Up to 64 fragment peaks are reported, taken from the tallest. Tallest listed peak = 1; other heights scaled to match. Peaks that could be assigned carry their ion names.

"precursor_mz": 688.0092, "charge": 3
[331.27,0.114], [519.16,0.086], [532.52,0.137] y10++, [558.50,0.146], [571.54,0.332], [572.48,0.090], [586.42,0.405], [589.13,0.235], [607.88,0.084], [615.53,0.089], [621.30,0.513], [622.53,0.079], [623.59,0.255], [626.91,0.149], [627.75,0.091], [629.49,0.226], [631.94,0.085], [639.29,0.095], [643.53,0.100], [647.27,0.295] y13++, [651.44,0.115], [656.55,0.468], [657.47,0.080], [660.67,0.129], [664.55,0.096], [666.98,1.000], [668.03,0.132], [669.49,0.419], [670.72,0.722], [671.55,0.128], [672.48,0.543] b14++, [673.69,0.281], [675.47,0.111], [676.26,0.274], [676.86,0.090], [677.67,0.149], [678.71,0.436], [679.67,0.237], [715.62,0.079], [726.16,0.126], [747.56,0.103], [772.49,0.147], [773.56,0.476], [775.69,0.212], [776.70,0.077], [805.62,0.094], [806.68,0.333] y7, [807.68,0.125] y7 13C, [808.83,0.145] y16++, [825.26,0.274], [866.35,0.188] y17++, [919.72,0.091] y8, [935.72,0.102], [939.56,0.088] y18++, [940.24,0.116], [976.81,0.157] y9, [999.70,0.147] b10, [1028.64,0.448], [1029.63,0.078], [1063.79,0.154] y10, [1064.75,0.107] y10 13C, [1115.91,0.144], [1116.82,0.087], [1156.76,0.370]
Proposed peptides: {"ALM[Oxidation]DHDATGASGLSTETIKK": "good, 90%"}
PTMs: oxidation on M3
Elemental formula: C85H144N24O33S
Monoisotopic mass: 2061.0048 Da
Precursor error: +0.5 ppm
Backbone bonds with an ion: 9 of 19
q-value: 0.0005
Source protein: etheroleic acid synthase (CYP74J1, D8T6U4)
Location: 225-244
Protein's organism: Selaginella moellendorffii
Precursor neutral mass: 2061.006 Da
Residues the ladder does not order: A1-L2, H5-A7, T8-A10, T15-K20

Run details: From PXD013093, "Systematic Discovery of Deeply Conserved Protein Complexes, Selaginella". Species of origin: Selaginella moellendorffii. Sample details: run type: fraction series; material: green tissue; extract: native protein extract, size exclusion chromatography; fraction: SEC fraction 23. Digestion was done with trypsin. The measurements were made on Orbitrap Fusion Lumos. The fragment scans are low resolution (about ±0.5 m/z).